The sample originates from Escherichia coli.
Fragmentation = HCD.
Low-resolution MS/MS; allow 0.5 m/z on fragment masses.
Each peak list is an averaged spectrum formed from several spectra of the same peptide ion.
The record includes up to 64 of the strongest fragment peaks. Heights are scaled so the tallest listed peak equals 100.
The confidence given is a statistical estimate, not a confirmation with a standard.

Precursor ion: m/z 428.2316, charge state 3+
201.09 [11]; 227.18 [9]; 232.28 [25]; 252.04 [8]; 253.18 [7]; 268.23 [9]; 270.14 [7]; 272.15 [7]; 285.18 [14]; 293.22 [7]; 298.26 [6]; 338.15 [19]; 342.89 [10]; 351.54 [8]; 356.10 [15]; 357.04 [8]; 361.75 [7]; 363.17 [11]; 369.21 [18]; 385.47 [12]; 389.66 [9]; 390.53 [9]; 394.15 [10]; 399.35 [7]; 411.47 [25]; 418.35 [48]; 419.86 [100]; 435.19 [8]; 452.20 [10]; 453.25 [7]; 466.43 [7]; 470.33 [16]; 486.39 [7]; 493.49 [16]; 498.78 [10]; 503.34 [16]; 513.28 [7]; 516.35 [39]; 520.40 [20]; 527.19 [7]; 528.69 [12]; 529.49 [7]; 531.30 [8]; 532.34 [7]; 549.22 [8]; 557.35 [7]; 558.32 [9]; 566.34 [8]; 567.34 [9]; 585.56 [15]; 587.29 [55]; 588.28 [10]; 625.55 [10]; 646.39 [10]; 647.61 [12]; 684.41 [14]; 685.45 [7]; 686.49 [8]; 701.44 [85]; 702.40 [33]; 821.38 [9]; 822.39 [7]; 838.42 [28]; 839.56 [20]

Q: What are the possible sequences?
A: IIAFHNAFHGR
Assignment confidence: confident, 99%
Other candidates: none

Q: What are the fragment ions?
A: 232.28 = y2 +GR, 369.21 = y3 +H, 516.35 = y4 +F, 587.29 = y5 +A, 701.44 = y6 +N, 838.42 = y7 +H, 419.86 = y7++, 493.49 = y8++ +F, 585.56 = y10++ +IA, 227.18 = b2 +II, 298.26 = b3 +A, 684.41 = y6-NH3, 821.38 = y7-NH3, 588.28 = y5 isotope, 685.45 = y6-NH3 isotope, 702.40 = y6 isotope

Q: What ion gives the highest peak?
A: m/z 419.86 corresponds to y7++, i.e. the last 7 residues (HNAFHGR), charge 2+.

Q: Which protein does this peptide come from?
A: Acetylornithine/succinyldiaminopimelate aminotransferase (argD, P18335), residues 134 to 144.